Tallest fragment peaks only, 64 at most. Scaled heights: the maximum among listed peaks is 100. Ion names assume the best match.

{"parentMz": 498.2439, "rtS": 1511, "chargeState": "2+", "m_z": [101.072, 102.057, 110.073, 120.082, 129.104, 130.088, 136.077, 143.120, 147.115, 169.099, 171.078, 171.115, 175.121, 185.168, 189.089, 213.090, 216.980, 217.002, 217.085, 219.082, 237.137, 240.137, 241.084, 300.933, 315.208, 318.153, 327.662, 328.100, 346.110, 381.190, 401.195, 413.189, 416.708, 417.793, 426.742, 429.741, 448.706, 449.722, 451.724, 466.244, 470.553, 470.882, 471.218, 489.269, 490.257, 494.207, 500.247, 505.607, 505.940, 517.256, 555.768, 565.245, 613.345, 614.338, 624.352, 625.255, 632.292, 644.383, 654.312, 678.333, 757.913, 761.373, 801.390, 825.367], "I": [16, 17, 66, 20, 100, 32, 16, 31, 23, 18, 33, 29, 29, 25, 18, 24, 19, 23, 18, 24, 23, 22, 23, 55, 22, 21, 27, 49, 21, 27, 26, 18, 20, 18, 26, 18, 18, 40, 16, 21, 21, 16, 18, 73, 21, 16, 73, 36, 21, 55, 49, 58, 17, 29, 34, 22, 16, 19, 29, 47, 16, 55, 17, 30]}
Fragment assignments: y1 +R at 175.121, y4 +QM(+15.99)D at 565.245, y5 +I at 678.333, y6 +M(+15.99) at 825.367, y6^2+ at 413.189, y7^2+ +A at 448.706, b2 +VA at 171.115, b3 +M(+15.99) at 318.153, y5-CH4SO at 614.338, y6-CH4SO at 761.373, y6-CH4SO^2+ at 381.190, y7-CH4SO^2+ at 416.708, a2 at 143.120, prec-CH4SO^2+ at 466.244, immonium Q at 101.072
Best candidate: VAM(+15.99)IQM(+15.99)DR (probable)
Elemental formula: C39H70N12O14S2 | Precursor error: +15.7 ppm | Backbone bonds with an ion: 5 of 7 | Organism: Carnobacterium maltaromaticum | Precursor neutral mass: 994.473 Da | Order taken from the database: Q5-D7

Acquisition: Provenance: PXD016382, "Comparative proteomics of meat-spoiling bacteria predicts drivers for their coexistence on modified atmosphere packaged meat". Conditions of this sample: material: bacterial cells; medium: meat simulation medium; time: exponential growth phase. The proteins had been digested by trypsin. Instrument used: Q Exactive HF-X. Fragmentation used: HCD.